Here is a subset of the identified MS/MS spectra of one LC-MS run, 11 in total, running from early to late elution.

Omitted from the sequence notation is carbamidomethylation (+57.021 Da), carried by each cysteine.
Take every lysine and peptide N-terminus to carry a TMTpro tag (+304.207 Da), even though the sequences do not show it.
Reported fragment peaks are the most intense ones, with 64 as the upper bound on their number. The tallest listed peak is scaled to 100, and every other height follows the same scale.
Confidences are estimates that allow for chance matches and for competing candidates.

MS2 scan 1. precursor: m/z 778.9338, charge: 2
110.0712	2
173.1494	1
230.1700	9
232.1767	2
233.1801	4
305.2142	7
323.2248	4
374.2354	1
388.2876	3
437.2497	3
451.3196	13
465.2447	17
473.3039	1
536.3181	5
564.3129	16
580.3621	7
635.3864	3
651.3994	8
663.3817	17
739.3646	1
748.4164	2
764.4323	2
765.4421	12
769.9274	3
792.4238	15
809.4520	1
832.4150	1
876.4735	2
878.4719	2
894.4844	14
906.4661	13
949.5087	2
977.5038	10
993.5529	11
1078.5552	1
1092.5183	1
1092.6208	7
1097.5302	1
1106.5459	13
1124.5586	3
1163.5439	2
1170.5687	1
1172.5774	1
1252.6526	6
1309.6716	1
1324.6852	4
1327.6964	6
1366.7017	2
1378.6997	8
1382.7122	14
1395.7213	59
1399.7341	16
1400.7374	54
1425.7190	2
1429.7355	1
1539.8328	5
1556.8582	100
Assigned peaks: 1556.8582 [prec+], 465.2447 [b1+], 663.3817 [b3+], 564.3129 [b2+], 792.4238 [b4+], 894.4844 [y5+], 451.3196 [y1+], 1106.5459 [b7+], 906.4661 [b5+], 765.4421 [y4+], 993.5529 [y6+], 977.5038 [b6+], 651.3994 [y3+], 580.3621 [y2+], 305.2142 [whole tag], 1092.6208 [y7+], 536.3181 [a2+], 437.2497 [a1+], 635.3864 [a3+], 769.9274 [prec-H2O++], 876.4735 [y5-H2O+], 764.4323 [a4+], 878.4719 [a5+], 949.5087 [a6+], 748.4164 [y4-NH3+], 1078.5552 [a7+]
Proposed peptide: CVVENAEK
Assignment confidence: 99%
Calculated mass: 1555.8525 Da | Explained intensity: 58% | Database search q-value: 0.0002 | Observed mass: 1555.853 Da

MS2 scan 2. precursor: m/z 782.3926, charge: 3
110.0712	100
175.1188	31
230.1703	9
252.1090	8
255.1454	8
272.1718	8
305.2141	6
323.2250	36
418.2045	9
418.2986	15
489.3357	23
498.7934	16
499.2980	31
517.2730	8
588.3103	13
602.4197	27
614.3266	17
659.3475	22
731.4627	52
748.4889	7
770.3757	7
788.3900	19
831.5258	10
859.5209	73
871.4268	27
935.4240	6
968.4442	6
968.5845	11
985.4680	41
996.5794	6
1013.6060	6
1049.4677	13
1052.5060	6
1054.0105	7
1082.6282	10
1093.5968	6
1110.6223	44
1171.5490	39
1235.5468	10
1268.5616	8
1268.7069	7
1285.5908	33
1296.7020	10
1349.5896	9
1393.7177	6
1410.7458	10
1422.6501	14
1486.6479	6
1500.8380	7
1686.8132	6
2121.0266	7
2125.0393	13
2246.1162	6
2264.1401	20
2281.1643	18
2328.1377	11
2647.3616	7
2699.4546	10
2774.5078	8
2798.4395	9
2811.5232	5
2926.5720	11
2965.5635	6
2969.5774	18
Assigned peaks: 110.0712 [imm. H], 859.5209 [b5+], 731.4627 [b4+], 1110.6223 [b7+], 985.4680 [y9-CH4SO+], 1171.5490 [y10-CH4SO+], 1285.5908 [y11-CH4SO+], 175.1188 [y1+], 602.4197 [b3+], 871.4268 [y8-CH4SO+], 489.3357 [b2+], 659.3475 [y6+], 788.3900 [y7+], 498.7934 [b6++], 418.2986 [b1+], 1422.6501 [y12-CH4SO+], 588.3103 [y5+], 1049.4677 [y9+], 968.5845 [a6+], 1082.6282 [a7+], 1410.7458 [b9+], 831.5258 [a5+], 1235.5468 [y10+], 1296.7020 [b8+], 1349.5896 [y11+], 418.2045 [y3+], 252.1090 [internal HN], 517.2730 [y4+], 1268.7069 [a8+], 770.3757 [y7-H2O+], 1093.5968 [b7-NH3+], 935.4240 [y8+], 1486.6479 [y12+], 1393.7177 [b9-NH3+], 305.2141 [whole tag], 996.5794 [b6+], 1686.8132 [b11+]
Proposed peptide: LALEQHNWNM[+15.9949]EAAVQDR
Assignment confidence: 99%
Calculated mass: 2344.1555 Da | Explained intensity: 71% | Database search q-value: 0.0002 | Observed mass: 2344.156 Da

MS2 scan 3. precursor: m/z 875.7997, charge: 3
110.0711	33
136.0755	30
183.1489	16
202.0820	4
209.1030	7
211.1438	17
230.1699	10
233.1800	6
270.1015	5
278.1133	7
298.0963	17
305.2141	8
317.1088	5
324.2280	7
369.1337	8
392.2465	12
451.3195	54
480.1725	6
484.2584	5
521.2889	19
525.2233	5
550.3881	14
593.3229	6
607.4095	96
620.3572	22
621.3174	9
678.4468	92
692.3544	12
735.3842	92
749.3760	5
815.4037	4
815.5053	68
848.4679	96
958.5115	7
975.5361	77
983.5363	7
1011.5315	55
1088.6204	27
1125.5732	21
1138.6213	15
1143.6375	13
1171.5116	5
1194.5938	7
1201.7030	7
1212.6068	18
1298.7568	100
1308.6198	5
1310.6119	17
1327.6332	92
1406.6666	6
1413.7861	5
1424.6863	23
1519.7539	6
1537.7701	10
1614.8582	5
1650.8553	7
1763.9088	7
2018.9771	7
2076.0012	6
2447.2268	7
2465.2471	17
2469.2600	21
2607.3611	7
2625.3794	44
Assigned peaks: 1298.7568 [y9+], 848.4679 [b5+], 607.4095 [y3+], 1327.6332 [b9+], 678.4468 [y4+], 735.3842 [b4+], 975.5361 [y6+], 815.5053 [y5+], 1011.5315 [b6+], 451.3195 [y1+], 2625.3794 [prec+], 110.0711 [imm. H], 136.0755 [imm. Y], 1088.6204 [y7+], 1424.6863 [b10+], 620.3572 [b3+], 1125.5732 [b7+], 521.2889 [b2+], 1212.6068 [b8+], 211.1438 [internal PL], 298.0963 [internal CH], 1310.6119 [b9-NH3+], 183.1489 [internal PL-CO], 550.3881 [y2+], 692.3544 [internal PLICHA], 392.2465 [b1+], 1537.7701 [b11+], 621.3174 [internal PLICH], 369.1337 [internal CHA], 305.2141 [whole tag], 1201.7030 [y8+], 1194.5938 [b8-H2O+], 2018.9771 [b15+], 958.5115 [y6-NH3+], 278.1133 [internal YN], 209.1030 [internal HA], 324.2280 [internal PLI], 1650.8553 [b12+], 983.5363 [a6+], 2076.0012 [b16+], 1406.6666 [b10-H2O+], 480.1725 [internal YNSD], 1519.7539 [b11-H2O+], 484.2584 [internal PLIC], 1614.8582 [y12+], 270.1015 [internal CH-CO], 1413.7861 [y10+], 317.1088 [internal NSD], 202.0820 [internal NS]
Proposed peptide: SEVDLYNSDPLICHAGVK
Assignment confidence: 99%
Calculated mass: 2624.3765 Da | Explained intensity: 91% | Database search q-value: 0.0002 | Observed mass: 2624.377 Da

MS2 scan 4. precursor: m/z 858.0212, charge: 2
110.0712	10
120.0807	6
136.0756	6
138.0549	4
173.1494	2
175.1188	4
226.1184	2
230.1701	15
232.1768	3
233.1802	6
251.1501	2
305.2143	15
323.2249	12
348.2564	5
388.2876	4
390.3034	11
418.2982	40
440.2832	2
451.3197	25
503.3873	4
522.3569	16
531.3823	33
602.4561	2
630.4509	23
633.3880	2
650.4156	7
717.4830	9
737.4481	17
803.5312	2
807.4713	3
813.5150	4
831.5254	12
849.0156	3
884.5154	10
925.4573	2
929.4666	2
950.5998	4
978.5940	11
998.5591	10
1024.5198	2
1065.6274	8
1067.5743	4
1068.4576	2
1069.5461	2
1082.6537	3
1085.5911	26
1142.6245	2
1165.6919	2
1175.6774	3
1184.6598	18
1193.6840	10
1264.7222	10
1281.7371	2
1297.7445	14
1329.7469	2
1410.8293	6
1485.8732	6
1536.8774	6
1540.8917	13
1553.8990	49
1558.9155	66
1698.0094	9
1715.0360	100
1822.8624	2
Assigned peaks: 1715.0360 [prec+], 418.2982 [b1+], 531.3823 [b2+], 1085.5911 [y7+], 451.3197 [y1+], 630.4509 [b3+], 1184.6598 [y8+], 737.4481 [y4+], 522.3569 [y2+], 305.2143 [whole tag], 1297.7445 [y9+], 831.5254 [b5+], 390.3034 [a1+], 978.5940 [b6+], 1264.7222 [b9+], 884.5154 [y5+], 1193.6840 [b8+], 998.5591 [y6+], 717.4830 [b4+], 1065.6274 [b7+], 650.4156 [y3+], 120.0807 [imm. F], 1067.5743 [y7-H2O+], 950.5998 [a6+], 813.5150 [b5-H2O+], 503.3873 [a2+], 849.0156 [prec-H2O++], 1175.6774 [b8-H2O+], 602.4561 [a3+], 633.3880 [y3-NH3+], 1165.6919 [a8+], 803.5312 [a5+]
Proposed peptide: LIVSNFSQAK
Assignment confidence: 99%
Calculated mass: 1714.0275 Da | Explained intensity: 64% | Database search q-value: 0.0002 | Observed mass: 1714.028 Da

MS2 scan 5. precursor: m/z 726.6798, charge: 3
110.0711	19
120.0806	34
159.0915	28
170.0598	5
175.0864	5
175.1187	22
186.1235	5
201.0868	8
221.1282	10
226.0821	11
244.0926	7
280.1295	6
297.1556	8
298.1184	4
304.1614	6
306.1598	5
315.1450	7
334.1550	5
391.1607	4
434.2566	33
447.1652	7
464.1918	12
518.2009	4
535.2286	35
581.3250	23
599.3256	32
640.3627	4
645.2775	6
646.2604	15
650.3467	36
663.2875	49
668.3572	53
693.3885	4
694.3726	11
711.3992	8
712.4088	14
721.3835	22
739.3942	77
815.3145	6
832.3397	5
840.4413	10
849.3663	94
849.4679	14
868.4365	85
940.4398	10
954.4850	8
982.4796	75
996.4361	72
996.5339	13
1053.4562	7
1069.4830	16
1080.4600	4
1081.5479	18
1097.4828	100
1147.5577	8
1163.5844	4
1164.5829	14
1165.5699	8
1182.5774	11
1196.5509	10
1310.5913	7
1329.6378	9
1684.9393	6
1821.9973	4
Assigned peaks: 1097.4828 [y8+], 849.3663 [y6+], 868.4365 [b5+], 739.3942 [b4+], 982.4796 [b6+], 996.4361 [y7+], 668.3572 [b3+], 663.2875 [y5+], 650.3467 [b3-H2O+], 535.2286 [y4+], 120.0806 [imm. F], 434.2566 [b1+], 159.0915 [imm. W], 581.3250 [b2+], 175.1187 [y1+], 721.3835 [b4-H2O+], 1081.5479 [b7+], 646.2604 [y5-NH3+], 1164.5829 [b8-H2O+], 464.1918 [y3+], 226.0821 [internal EN-H2O], 1196.5509 [y9+], 840.4413 [a5+], 711.3992 [a4+], 201.0868 [internal AE], 1165.5699 [b8-NH3+], 954.4850 [a6+], 1310.5913 [y10+], 244.0926 [internal EN], 447.1652 [y3-NH3+], 315.1450 [internal WQ], 645.2775 [y5-H2O+], 304.1614 [y2+], 832.3397 [y6-NH3+], 334.1550 [internal FW], 306.1598 [internal FW-CO], 640.3627 [a3+], 1080.4600 [y8-NH3+], 518.2009 [y4-NH3+]
Proposed peptide: EFSAENVTFWQACER
Assignment confidence: 99%
Calculated mass: 2177.0172 Da | Explained intensity: 81% | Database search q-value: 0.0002 | Observed mass: 2177.018 Da
Another precursor seems to contribute: EPYMDEIFHLPQAQR, charge 3, m/z 726.70; its peaks: 599.3256 [y5+], 694.3726 [b3+], 712.4088 [y6+], 849.4679 [y7+], 940.4398 [b5+], 996.5339 [y8+], 1069.4830 [b6+], 1329.6378 [b8+]

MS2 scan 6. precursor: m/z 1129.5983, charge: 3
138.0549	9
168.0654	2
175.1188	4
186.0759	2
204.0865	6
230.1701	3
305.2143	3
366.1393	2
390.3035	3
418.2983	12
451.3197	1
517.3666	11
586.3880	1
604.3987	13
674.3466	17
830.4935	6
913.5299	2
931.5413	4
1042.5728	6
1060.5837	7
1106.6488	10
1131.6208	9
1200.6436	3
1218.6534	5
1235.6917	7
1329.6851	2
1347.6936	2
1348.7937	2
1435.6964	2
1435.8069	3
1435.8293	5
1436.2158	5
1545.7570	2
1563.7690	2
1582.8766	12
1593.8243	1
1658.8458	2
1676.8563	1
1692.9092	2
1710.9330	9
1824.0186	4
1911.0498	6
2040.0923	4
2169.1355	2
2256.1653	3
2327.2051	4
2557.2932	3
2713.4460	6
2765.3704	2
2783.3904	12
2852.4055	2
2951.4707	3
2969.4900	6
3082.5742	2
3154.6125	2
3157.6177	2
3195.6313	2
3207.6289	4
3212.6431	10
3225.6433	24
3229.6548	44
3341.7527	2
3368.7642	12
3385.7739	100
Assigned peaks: 674.3466 [y6+], 604.3987 [b3+], 1582.8766 [y11+], 418.2983 [b1+], 2783.3904 [y22+], 517.3666 [b2+], 1106.6488 [y7+], 3212.6431 [b24+], 1131.6208 [b8+], 1710.9330 [y12+], 1235.6917 [y8+], 1060.5837 [b7+], 1911.0498 [y14+], 830.4935 [b5+], 2713.4460 [b19+], 2969.4900 [y24+], 1042.5728 [b7-H2O+], 1218.6534 [b9+], 931.5413 [b6+], 175.1188 [y1+], 1824.0186 [y13+], 2040.0923 [y15+], 2327.2051 [y18+], 305.2143 [whole tag], 2951.4707 [y24-H2O+], 1435.8069 [y10+], 1200.6436 [b9-H2O+], 390.3035 [a1+], 2256.1653 [y17+], 2557.2932 [y20+], 1329.6851 [b10-H2O+], 913.5299 [b6-H2O+], 1545.7570 [b12-H2O+], 1563.7690 [b12+], 3195.6313 [b24-NH3+], 1347.6936 [b10+], 2169.1355 [y16+], 1692.9092 [y12-H2O+], 2765.3704 [y22-H2O+], 2852.4055 [y23-H2O+], 1658.8458 [b13-H2O+], 1676.8563 [b13+], 586.3880 [b3-H2O+]
Proposed peptide: LVSPETEASEESLQFSLEKPTTAER
Assignment confidence: 99%
Calculated mass: 3385.7750 Da | Explained intensity: 50% | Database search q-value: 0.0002 | Observed mass: 3385.773 Da

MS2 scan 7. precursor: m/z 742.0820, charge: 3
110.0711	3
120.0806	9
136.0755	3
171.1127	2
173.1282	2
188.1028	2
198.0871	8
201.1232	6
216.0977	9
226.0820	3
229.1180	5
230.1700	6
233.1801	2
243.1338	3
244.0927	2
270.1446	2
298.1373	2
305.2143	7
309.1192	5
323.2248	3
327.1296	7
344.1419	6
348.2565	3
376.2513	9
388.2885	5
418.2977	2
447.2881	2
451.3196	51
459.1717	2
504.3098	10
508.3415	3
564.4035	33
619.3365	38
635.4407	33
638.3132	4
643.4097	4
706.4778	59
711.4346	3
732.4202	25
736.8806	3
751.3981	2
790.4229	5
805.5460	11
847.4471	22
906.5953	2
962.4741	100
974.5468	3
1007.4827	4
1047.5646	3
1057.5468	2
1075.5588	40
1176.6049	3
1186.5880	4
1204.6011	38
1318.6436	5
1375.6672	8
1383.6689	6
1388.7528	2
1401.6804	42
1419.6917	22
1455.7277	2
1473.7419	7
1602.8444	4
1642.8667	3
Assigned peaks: 962.4741 [b6+], 706.4778 [y4+], 451.3196 [y1+], 1401.6804 [b10-H2O+], 1075.5588 [b7+], 1204.6011 [b8+], 619.3365 [b3+], 564.4035 [y2+], 635.4407 [y3+], 732.4202 [b4+], 1419.6917 [b10+], 847.4471 [b5+], 805.5460 [y5+], 504.3098 [b2+], 216.0977 [internal NT], 376.2513 [b1+], 198.0871 [internal NT-H2O], 305.2143 [whole tag], 201.1232 [internal TV], 344.1419 [internal DLD], 1318.6436 [b9+], 229.1180 [internal DL], 1186.5880 [b8-H2O+], 243.1338 [internal LE], 348.2565 [a1+], 1047.5646 [a7+], 1176.6049 [a8+], 1057.5468 [b7-H2O+], 244.0927 [internal QD], 173.1282 [internal TV-CO], 459.1717 [internal DLDD], 906.5953 [y6+], 188.1028 [internal NT-CO], 171.1127 [internal VA]
Proposed peptide: AQDLDDLENTVAALK
Assignment confidence: 99%
Calculated mass: 2223.2244 Da | Explained intensity: 84% | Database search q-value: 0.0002 | Observed mass: 2223.224 Da

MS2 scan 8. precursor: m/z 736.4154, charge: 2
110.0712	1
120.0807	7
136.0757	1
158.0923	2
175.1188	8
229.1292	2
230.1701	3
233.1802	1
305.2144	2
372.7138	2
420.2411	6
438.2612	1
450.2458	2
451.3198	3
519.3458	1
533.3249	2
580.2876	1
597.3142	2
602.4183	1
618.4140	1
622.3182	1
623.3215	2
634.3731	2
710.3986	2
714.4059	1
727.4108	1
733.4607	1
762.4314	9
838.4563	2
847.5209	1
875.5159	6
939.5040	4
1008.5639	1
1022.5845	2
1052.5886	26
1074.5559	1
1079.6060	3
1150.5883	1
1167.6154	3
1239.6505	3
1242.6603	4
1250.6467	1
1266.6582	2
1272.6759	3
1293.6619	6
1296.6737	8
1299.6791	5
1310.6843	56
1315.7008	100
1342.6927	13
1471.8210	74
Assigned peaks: 1471.8210 [prec+], 1052.5886 [y9+], 762.4314 [b4+], 175.1188 [y1+], 120.0807 [imm. F], 420.2411 [b1+], 875.5159 [b5+], 939.5040 [y8+], 1079.6060 [b7+], 597.3142 [y5+], 634.3731 [b3+], 838.4563 [y7+], 533.3249 [b2+], 710.3986 [y6+], 1022.5845 [b6+], 450.2458 [y4+], 305.2144 [whole tag], 229.1292 [y2-NH3+], 158.0923 [y1-NH3+], 727.4108 [prec-H2O++], 580.2876 [y5-NH3+], 847.5209 [a5+]
Proposed peptide: DLTQLFGFAR
Assignment confidence: 99%
Calculated mass: 1470.8156 Da | Explained intensity: 42% | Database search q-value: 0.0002 | Observed mass: 1470.816 Da

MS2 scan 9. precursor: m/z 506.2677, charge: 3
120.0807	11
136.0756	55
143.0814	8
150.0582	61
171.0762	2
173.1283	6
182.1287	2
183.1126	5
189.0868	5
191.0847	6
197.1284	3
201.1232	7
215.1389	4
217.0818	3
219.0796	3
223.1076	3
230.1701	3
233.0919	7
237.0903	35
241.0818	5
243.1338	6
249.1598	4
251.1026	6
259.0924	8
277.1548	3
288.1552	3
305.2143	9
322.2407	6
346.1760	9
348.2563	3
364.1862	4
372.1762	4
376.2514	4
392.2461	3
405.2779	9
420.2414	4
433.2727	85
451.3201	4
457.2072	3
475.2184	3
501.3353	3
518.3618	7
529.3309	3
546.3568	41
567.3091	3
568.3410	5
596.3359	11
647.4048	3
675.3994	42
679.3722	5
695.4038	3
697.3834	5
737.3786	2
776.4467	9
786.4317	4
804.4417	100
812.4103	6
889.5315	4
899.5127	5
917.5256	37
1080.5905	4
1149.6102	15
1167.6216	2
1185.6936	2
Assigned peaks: 804.4417 [b4+], 433.2727 [b1+], 150.0582 [y1+], 136.0756 [imm. Y], 675.3994 [b3+], 546.3568 [b2+], 917.5256 [b5+], 237.0903 [y2+], 1149.6102 [b7-H2O+], 776.4467 [a4+], 305.2143 [whole tag], 405.2779 [a1+], 346.1760 [internal LYS-H2O], 259.0924 [internal EE], 233.0919 [internal YS-H2O], 518.3618 [a2+], 201.1232 [internal SI], 243.1338 [internal IE], 251.1026 [internal YS], 173.1283 [internal SI-CO], 183.1126 [internal SI-H2O], 899.5127 [b5-H2O+], 241.0818 [internal EE-H2O], 215.1389 [internal IE-CO], 889.5315 [a5+], 1080.5905 [b6+], 786.4317 [b4-H2O+], 364.1862 [internal LYS], 372.1762 [internal IEE], 249.1598 [internal LY-CO], 219.0796 [y2-H2O+], 647.4048 [a3+], 288.1552 [internal SIS], 223.1076 [internal YS-CO], 277.1548 [internal LY], 529.3309 [b2-NH3+], 1167.6216 [b7+]
Proposed peptide: QIEELYSISM
Assignment confidence: 99%
Calculated mass: 1515.7815 Da | Explained intensity: 84% | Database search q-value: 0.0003 | Observed mass: 1515.781 Da

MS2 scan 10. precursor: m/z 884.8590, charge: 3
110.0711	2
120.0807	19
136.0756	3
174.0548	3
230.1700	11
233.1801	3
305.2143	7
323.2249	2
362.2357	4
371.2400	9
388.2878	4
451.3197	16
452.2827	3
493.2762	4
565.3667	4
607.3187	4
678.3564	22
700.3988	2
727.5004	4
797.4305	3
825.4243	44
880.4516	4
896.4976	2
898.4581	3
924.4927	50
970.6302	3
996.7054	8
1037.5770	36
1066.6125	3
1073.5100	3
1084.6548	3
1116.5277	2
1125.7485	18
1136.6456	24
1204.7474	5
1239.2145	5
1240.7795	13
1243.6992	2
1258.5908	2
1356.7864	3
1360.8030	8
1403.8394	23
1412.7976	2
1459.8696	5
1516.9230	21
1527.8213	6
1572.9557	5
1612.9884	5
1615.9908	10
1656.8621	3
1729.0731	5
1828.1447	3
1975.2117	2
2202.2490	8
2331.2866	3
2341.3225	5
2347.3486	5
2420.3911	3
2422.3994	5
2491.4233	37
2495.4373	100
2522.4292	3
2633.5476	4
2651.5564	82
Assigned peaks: 924.4927 [b7+], 825.4243 [b6+], 1037.5770 [b8+], 1136.6456 [b9+], 1403.8394 [y6+], 678.3564 [b5+], 1516.9230 [y7+], 120.0807 [imm. F], 1125.7485 [y4+], 451.3197 [y1+], 1240.7795 [y5+], 1615.9908 [y8+], 996.7054 [y3+], 2202.2490 [b15+], 305.2143 [whole tag], 1527.8213 [b12+], 1729.0731 [y9+], 493.2762 [b2+], 362.2357 [b1+], 607.3187 [b4+], 797.4305 [a6+], 1828.1447 [y10+], 1656.8621 [b13+], 136.0756 [imm. Y], 1975.2117 [y11+], 896.4976 [a7+], 1412.7976 [b11+]
Proposed peptide: GMGGAFVLVLYDEIKK
Assignment confidence: 99%
Calculated mass: 2651.5542 Da | Explained intensity: 50% | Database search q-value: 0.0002 | Observed mass: 2651.555 Da

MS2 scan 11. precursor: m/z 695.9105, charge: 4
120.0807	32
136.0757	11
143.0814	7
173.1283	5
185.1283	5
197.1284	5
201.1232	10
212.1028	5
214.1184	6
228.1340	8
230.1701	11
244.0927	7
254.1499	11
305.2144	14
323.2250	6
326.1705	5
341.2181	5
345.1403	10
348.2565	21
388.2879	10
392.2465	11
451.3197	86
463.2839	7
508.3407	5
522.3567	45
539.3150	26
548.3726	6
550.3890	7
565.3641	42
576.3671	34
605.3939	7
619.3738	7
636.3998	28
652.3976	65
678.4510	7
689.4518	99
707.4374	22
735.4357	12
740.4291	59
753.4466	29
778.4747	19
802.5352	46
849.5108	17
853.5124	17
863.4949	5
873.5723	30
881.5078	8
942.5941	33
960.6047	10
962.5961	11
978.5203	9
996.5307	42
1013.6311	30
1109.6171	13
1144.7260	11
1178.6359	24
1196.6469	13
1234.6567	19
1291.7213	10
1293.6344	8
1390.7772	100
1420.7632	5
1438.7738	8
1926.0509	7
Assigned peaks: 689.4518 [b4+], 451.3197 [y1+], 802.5352 [b5+], 565.3641 [y2+], 576.3671 [b3+], 942.5941 [b7-H2O+], 873.5723 [b6+], 1013.6311 [b8-H2O+], 636.3998 [y3+], 707.4374 [y4+], 778.4747 [y5+], 849.5108 [y6+], 305.2144 [whole tag], 392.2465 [b1+], 962.5961 [y7+], 1144.7260 [b9+], 960.6047 [b7+], 201.1232 [internal TV], 143.0814 [internal AA], 619.3738 [y3-NH3+], 463.2839 [b2+], 214.1184 [internal AAA], 548.3726 [a3+], 173.1283 [internal TV-CO], 185.1283 [internal AI]
Proposed peptide: SAILLASALCTVGSAVLAAAANK
Assignment confidence: 99%
Calculated mass: 2779.6127 Da | Explained intensity: 46% | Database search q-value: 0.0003 | Observed mass: 2779.613 Da

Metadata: organism=Rattus norvegicus. Recorded for this sample: material: hippocampus; time: young adult (8 weeks old at start); tmt mix: ethanol gavage and water gavage rats; fraction: 21. Proteins were proteolysed with trypsin. Measured on Q Exactive HF.